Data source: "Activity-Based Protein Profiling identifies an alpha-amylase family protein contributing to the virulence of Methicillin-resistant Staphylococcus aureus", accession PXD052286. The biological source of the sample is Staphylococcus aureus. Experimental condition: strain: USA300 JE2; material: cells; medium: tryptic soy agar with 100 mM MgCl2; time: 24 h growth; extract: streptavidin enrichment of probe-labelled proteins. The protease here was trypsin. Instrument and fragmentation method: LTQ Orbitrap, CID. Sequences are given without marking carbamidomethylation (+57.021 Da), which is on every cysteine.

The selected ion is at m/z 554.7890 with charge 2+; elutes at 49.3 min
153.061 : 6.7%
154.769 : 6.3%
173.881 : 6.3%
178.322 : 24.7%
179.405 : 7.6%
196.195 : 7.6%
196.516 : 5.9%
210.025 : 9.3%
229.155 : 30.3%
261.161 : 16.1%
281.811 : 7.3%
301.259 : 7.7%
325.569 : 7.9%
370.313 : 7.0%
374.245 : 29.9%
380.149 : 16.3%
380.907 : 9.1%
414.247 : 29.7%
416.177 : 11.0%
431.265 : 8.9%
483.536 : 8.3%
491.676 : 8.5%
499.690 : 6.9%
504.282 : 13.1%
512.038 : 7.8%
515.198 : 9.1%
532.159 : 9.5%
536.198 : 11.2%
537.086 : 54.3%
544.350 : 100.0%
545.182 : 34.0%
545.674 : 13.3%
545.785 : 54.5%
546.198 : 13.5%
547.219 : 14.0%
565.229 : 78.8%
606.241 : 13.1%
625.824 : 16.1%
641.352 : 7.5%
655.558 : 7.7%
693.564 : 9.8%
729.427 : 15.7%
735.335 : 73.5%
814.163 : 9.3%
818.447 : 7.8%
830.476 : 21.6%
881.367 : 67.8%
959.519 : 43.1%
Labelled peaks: b5 544.350; y5 565.229; y7 735.335; parent-H2O++ 545.785; b9 959.519; b3 374.245; b8 830.476; y3 380.149; b2 261.161; b7 729.427; y5-H2O 547.219; internal GQTE 416.177; b4 431.265
Candidate sequences:
* FLIGIGQTEM (prob. 99%)
Share of listed intensity explained: 49%; Bonds covered: 7 of 9; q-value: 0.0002; Specificity: one end was not made by the enzyme; Order not shown by the fragments: F1-L2, G6-Q7